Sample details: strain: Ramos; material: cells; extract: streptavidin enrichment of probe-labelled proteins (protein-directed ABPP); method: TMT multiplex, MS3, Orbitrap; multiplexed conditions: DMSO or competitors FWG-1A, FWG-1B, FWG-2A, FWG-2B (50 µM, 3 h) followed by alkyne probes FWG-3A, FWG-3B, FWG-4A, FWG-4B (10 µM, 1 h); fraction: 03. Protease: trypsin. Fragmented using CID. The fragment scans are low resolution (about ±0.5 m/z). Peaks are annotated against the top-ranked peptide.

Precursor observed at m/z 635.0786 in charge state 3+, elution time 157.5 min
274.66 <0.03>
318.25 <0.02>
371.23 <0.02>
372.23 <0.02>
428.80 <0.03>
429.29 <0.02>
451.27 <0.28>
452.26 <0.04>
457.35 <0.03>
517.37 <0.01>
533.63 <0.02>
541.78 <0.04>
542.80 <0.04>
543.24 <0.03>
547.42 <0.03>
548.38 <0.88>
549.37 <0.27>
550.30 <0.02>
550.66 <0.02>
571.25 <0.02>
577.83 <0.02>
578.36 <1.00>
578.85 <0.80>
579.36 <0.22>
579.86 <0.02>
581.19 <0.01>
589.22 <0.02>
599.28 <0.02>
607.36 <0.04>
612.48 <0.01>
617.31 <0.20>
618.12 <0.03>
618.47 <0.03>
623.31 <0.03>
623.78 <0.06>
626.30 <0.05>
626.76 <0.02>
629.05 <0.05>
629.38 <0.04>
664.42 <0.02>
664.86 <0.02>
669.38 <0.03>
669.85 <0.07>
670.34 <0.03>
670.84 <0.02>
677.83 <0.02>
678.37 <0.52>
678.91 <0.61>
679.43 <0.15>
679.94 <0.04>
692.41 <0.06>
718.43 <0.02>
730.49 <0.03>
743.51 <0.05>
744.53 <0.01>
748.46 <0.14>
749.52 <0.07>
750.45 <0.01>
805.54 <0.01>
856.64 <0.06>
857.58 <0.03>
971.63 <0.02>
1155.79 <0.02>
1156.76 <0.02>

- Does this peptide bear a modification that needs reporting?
  Yes. What should be reported: a TMTpro tag on the N-terminus and a TMTpro tag on K13.

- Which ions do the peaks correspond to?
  {"451.27": "y1", "548.38": "y2", "274.66": "y2(2+)", "748.46": "y4", "517.37": "b2", "743.51": "b4", "856.64": "b5", "457.35": "b6(2+)", "542.80": "b8(2+)", "578.36": "b9(2+)", "678.91": "b11(2+)", "617.31": "y3-18", "730.49": "y4-18", "669.38": "b11-18(2+)", "452.26": "y1 iso1", "549.37": "y2 iso1", "618.12": "y3-18 iso1", "744.53": "b4 iso1", "749.52": "y4 iso1", "857.58": "b5 iso1"}

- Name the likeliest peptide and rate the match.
  1) (tmtpro)-VLILLGGNALSPK(tmtpro), 0.99